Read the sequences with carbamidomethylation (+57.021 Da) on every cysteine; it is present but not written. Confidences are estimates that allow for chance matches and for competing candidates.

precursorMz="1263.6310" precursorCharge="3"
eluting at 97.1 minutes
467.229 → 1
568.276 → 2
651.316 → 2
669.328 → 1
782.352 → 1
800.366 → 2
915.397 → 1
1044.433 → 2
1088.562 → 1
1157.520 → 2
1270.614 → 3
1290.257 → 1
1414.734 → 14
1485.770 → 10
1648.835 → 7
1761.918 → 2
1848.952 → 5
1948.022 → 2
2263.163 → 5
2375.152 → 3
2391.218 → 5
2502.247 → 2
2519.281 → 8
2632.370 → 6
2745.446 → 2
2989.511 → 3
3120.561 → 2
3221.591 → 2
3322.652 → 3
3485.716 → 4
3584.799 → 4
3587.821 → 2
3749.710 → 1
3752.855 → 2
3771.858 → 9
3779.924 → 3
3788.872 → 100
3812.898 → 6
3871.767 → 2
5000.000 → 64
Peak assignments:
mz,ion
467.229,b4
568.276,b5
651.316,b6-H2O
669.328,b6
782.352,b7-H2O
800.366,b7
915.397,b8
1044.433,b9
1157.520,b10
1270.614,b11
2391.218,y21
2502.247,y22-NH3
2519.281,y22
2632.370,y23
2745.446,y24
2989.511,y26
3120.561,y27
3221.591,y28
3322.652,y29
3485.716,y30
3584.799,y31
3788.872,precursor
Top hit: GFVYTTMDELLQESDVVSLYAPLLESTYHIINK
Reliability: probable
PTMs: none | Chemical formula: C173H266N38O55S | Mass error: -5.1 ppm | Share of listed intensity explained: 53% | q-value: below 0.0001 | Neutral mass: 3787.871 Da

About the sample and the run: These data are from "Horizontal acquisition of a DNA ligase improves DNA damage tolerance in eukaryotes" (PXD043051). The biological material was derived from Adineta vaga. Experimental condition: material: whole animal soluble protein extract. Digestion: trypsin. The data come from timsTOF Pro.